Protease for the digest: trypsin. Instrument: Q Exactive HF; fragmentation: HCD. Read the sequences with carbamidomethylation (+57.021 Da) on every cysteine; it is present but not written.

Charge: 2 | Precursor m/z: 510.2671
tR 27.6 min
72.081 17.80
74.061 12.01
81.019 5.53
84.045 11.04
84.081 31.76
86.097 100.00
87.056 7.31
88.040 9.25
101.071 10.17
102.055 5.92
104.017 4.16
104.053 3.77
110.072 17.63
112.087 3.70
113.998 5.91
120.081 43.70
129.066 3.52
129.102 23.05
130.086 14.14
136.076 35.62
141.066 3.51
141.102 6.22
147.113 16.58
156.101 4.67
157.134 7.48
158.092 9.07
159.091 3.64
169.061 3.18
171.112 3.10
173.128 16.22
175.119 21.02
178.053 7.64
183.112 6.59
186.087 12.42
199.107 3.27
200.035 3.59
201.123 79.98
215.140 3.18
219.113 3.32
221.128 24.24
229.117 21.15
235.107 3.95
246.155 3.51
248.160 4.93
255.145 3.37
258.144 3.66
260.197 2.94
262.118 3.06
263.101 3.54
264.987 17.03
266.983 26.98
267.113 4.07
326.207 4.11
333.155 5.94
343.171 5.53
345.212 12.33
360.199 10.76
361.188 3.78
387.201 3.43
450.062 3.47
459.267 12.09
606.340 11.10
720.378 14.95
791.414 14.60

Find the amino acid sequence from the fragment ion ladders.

Neutral mass 1018.520 Da (precursor m/z 510.2671, 2+).

y ladder, read from the C-terminal end, beginning with water plus a proton (19.018):
y1 175.119: +156.101 = R
y2 246.155: +71.036 = A
y3 360.199: +114.044 = N
y4 459.267: +99.068 = V
y5 606.340: +147.073 = F
y6 720.378: +114.038 = N
y7 791.414: +71.036 = A
From the last y ion up to MH+: 228.11 = tentatively D + L/I, or E + V, or M + P, order unknown

Reading, N- to C-terminus: {228.11}ANFVNAR (unresolved stretches are given as masses).

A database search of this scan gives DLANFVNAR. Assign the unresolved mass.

- DL: calculated 228.111, observed 228.11
The whole peptide comes to 1018.520 Da, against 1018.520 measured.

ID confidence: very strong
Identified fragments: 175.119 is y1, 246.155 is y2, 360.199 is y3, 459.267 is y4, 606.340 is y5, 720.378 is y6, 791.414 is y7, 229.117 is b2, 158.092 is y1-NH3, 343.171 is y3-NH3, 88.040 is a1, 201.123 is a2, 186.087 is internal AN, 262.118 is internal NF, 333.155 is internal ANF, 361.188 is internal NFV, 72.081 is imm(V), 86.097 is imm(L/I), 87.056 is imm(N), 112.087 is imm(R-NH3), 120.081 is imm(F)